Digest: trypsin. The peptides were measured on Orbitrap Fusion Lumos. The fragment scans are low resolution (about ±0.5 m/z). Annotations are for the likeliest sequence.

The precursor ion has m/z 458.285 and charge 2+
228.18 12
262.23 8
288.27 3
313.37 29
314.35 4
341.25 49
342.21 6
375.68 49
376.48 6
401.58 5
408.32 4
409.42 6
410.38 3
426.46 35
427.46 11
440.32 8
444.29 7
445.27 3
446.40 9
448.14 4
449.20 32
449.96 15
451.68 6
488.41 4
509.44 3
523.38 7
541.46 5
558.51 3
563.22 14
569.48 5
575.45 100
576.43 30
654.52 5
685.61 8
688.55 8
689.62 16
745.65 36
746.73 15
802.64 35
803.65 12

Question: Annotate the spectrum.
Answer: {"y2": 262.23, "y5": 575.45, "y5(2+)": 288.27, "y6": 688.55, "y7": 745.65, "y8": 802.64, "b3": 228.18, "b4": 341.25, "b6": 541.46, "b7": 654.52, "y4-H2O": 444.29, "y5-NH3": 558.51, "b6-H2O": 523.38, "a4": 313.37, "prec-H2O(2+)": 449.20, "y5 13C": 576.43, "y7 13C": 746.73, "y8 13C": 803.65}

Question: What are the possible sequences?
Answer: IGGLLSLSR
Assignment confidence: firm, 99%